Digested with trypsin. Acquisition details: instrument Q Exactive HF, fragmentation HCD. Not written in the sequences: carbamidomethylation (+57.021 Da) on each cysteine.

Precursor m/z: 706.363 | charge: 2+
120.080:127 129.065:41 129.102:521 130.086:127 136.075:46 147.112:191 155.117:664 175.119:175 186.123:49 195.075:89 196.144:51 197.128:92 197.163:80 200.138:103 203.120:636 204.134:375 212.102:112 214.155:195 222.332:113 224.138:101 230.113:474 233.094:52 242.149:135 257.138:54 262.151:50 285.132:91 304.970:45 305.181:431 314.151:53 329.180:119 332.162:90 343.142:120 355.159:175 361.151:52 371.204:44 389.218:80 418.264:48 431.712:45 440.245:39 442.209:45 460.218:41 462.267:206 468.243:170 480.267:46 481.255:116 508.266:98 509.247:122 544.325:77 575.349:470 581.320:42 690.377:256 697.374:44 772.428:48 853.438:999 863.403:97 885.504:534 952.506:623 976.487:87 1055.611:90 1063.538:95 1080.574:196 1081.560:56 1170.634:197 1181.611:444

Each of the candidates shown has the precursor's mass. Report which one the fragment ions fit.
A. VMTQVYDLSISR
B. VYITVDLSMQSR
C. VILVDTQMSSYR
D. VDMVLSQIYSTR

VMTQVYDLSISR, choice A.

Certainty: 99%
Annotation: y1 (175.119); y2 (262.151); y4 (462.267); y5 (575.349); y6 (690.377); y7 (853.438); y8 (952.506); y9 (1080.574); y10 (1181.611); b3 (332.162); b4 (460.218); y8-NH3²⁺ (468.243); y9-NH3 (1063.538); b3-H2O (314.151); b4-H2O (442.209); a2 (203.120); internal TQ-H2O (212.102); internal TQ (230.113); internal MT (233.094); internal TQV (329.180); internal MTQ-H2O (343.142); internal MTQ (361.151); Imm-Y (136.075)
Another precursor seems to contribute: QLFHPEQLITGK (2+), giving y1 (147.112); y2 (204.134); b2 (242.149); y3 (305.181); b3 (389.218); y4 (418.264); y8 (885.504)